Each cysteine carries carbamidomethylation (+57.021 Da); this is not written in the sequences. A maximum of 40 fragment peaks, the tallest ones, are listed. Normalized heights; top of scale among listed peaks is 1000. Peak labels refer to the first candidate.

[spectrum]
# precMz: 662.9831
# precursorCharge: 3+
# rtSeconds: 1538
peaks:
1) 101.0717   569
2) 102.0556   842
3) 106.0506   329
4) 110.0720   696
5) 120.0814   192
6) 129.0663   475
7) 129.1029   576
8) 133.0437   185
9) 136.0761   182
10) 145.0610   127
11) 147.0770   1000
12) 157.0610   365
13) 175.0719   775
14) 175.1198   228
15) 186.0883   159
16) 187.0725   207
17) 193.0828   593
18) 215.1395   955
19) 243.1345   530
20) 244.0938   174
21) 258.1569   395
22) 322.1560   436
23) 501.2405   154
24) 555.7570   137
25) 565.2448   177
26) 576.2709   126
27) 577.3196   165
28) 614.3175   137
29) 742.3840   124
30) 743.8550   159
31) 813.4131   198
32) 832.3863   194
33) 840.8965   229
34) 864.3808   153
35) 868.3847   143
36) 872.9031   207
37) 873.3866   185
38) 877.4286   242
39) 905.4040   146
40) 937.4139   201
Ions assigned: 101.07 [immonium Q] | 102.06 [immonium E] | 110.07 [immonium H] | 175.12 [y1] | 215.14 [a2] | 243.13 [b2] | 258.16 [y2-CH4SO] | 322.16 [y2] | 501.24 [y4-CH4SO] | 555.76 [b9++] | 565.24 [y4] | 742.38 [y6-CH4SO] | 743.86 [y12++] | 864.38 [y14-NH3++] | 872.90 [y14++] | 877.43 [y7] | 937.41 [y15++]
Proposed peptide: LEEETKNHEAQIQDM[Oxidation]R
Estimated confidence: 0.85
Close rivals: another sequence or form (0.15)
PTMs: oxidation on M15
Monoisotopic mass: 1985.9113 Da
Mass error: +8.1 ppm
Share of listed intensity explained: 47%
Backbone bonds with an ion: 7 of 15
Protein match: Myosin-10 (MYH10, P35580)
Species: Homo sapiens
Cleavage: one end was not made by the enzyme
Order not shown by the fragments: T5-E9, A10-I12, Q13-D14

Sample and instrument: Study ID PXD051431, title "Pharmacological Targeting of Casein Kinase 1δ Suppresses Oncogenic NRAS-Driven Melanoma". The sample was taken from Homo sapiens. Protease for the digest: trypsin. Acquired on Q Exactive with HCD.